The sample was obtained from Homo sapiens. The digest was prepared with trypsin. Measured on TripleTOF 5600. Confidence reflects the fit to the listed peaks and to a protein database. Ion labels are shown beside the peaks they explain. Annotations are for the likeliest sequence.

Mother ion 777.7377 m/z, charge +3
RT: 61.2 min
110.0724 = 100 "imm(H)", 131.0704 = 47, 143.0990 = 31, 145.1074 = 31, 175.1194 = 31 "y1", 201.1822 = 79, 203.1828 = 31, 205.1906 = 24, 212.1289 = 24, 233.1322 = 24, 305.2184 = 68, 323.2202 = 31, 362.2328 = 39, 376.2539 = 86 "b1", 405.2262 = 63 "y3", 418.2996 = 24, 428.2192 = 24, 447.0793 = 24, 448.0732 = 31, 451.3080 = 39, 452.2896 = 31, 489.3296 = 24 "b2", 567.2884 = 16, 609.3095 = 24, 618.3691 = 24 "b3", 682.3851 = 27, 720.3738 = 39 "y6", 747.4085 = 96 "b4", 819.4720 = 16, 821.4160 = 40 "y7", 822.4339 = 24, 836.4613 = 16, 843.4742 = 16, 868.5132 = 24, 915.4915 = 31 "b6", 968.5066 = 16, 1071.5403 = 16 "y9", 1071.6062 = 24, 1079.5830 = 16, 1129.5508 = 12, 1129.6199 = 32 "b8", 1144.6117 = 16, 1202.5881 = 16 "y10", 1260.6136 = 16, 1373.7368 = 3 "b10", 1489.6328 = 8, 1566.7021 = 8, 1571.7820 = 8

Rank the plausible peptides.
#1 [iTRAQ8plex]-ALEEPAVDMLHTVTDMVR (firm)

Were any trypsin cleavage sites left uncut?
No missed sites.

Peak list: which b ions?
b1, b2, b3, b4, b6, b8 and b10.

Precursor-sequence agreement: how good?
Calculation gives m/z 777.7378, hence an error of -0.2 ppm.